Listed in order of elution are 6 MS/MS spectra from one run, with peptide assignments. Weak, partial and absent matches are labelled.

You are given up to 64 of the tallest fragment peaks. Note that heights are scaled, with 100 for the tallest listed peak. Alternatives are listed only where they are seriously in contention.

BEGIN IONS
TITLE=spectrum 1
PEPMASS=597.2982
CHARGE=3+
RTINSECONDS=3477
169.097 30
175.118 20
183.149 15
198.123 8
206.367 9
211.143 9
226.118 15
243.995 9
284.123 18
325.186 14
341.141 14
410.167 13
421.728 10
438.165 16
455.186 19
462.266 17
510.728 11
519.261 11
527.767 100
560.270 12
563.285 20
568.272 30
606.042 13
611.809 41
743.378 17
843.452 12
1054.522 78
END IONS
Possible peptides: unknown

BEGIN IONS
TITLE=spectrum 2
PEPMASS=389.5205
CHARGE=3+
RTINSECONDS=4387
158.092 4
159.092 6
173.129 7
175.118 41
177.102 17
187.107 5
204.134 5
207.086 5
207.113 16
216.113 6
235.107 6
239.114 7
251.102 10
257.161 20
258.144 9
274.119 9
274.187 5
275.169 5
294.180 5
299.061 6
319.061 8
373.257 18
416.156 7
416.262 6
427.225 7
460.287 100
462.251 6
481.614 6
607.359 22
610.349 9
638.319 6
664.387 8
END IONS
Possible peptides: not identified

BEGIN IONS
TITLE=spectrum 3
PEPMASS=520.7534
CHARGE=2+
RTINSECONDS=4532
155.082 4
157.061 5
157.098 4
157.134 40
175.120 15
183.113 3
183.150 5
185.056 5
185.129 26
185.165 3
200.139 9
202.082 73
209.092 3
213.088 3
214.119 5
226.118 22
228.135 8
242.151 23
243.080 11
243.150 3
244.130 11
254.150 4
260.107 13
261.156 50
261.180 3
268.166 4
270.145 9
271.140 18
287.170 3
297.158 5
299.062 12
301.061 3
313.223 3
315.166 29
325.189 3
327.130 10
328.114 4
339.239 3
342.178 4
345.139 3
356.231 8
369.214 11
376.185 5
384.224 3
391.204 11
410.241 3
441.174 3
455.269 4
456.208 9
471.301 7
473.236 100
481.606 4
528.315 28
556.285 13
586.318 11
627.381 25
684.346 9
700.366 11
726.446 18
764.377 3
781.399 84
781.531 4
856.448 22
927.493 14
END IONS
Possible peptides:
* MQPQAFYR	medium, 65%
Annotated peaks: y6 at 781.399 | y1 at 175.120 | y4 at 556.285 | b2 at 260.107 | b2-NH3 at 243.080 | y6^2+ at 391.204 | y5 at 684.346 | y6-NH3 at 764.377
Further peaks fit a co-eluting peptide: IAGVNIPDNK (2+, m/z 520.79): b2 at 185.129 | b3 at 242.151 | y2 at 261.156 | y3 at 376.185 | y4 at 473.236 | y5 at 586.318 | y6 at 700.366 | y8 at 856.448 | y9 at 927.493

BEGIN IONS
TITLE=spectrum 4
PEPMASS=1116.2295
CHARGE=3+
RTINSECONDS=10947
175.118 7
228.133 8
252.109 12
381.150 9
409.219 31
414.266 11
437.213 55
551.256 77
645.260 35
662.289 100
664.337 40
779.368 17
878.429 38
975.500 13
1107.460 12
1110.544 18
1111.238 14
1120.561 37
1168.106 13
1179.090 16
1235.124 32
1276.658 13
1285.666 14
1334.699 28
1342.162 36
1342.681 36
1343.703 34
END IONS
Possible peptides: no peptide assigned

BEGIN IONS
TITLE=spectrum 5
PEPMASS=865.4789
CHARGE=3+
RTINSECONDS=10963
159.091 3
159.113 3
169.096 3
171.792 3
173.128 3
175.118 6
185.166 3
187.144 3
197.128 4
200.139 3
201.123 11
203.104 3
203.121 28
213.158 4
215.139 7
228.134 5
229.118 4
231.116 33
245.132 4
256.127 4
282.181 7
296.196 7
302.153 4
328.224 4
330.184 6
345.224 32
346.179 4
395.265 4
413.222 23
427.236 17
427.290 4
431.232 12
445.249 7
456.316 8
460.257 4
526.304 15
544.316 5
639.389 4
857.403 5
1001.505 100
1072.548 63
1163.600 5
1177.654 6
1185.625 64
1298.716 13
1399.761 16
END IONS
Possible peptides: none found
Some peaks fit a peptide that may have been co-isolated: MVVTLIAPIAMEDGLR (2+, m/z 864.97): y1 at 175.118 | b2 at 231.116 | b3 at 330.184 | y3 at 345.224 | b4 at 431.232 | b5 at 544.316 | y9 at 1001.505 | y10 at 1072.548 | y11 at 1185.625 | y12 at 1298.716 | y13 at 1399.761

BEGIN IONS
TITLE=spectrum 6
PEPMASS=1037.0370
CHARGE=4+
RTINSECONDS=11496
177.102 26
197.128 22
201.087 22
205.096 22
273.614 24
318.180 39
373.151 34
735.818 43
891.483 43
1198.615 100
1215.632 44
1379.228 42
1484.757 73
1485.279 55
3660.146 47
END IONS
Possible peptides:
* GFLANPYASEQPLFTITAQNVDQYKDKLTPGQLAMFK	low, 60%
Annotated peaks: y21^2+ at 1198.615 | y8 at 891.483 | y24^2+ at 1379.228 | b3 at 318.180 | a2 at 177.102 | b2 at 205.096

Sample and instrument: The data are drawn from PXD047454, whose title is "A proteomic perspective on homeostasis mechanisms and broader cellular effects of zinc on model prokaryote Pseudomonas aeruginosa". Organism: Pseudomonas aeruginosa PAO1. Experimental condition: material: cells; medium: M9 minimal medium; time: 16 h (mid-log phase). Digestion of the proteins employed trypsin. The measurements were made on Q Exactive.